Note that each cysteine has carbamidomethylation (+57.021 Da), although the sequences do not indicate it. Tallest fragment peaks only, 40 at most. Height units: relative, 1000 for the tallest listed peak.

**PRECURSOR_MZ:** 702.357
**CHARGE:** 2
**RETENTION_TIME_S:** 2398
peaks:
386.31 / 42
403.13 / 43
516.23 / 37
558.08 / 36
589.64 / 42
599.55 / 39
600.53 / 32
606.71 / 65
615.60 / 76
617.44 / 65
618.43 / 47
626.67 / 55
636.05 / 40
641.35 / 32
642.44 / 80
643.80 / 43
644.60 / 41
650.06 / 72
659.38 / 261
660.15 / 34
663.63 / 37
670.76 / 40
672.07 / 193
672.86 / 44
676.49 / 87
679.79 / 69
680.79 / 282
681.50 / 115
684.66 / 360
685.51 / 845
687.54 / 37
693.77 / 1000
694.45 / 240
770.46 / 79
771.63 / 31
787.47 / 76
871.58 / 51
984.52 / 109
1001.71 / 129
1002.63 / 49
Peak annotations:
403.13 → y4
516.23 → y5
617.44 → y6
659.38 → b5
787.47 → b6
1001.71 → b8
386.31 → y4-17
641.35 → b5-18
642.44 → b5-17
770.46 → b6-17
871.58 → b7-17
984.52 → b8-17
693.77 → prec-18^2
771.63 → b6-17 iso1
1002.63 → b8 iso1
Putative IDs: {"[Carbamyl]-KREAMQTINNGV": "75%", "K[Carbamyl]REAMQTINNGV": "10%"}
Protein's organism: Bacillus subtilis | Precursor neutral mass: 1402.699 Da

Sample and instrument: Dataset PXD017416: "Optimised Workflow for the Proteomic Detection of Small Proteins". The biological material was derived from Bacillus subtilis subsp. subtilis str. 168. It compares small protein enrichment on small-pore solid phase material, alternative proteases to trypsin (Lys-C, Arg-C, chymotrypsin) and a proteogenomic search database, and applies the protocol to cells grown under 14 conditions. The sample: strain: 168 trp+; material: cells; extract: Lys-C digest; method: LTQ Orbitrap Elite, CID. The protein sample was treated with trypsin for digestion. Peptide fragmentation: CID. Expect fragment mass errors of up to 0.5 m/z.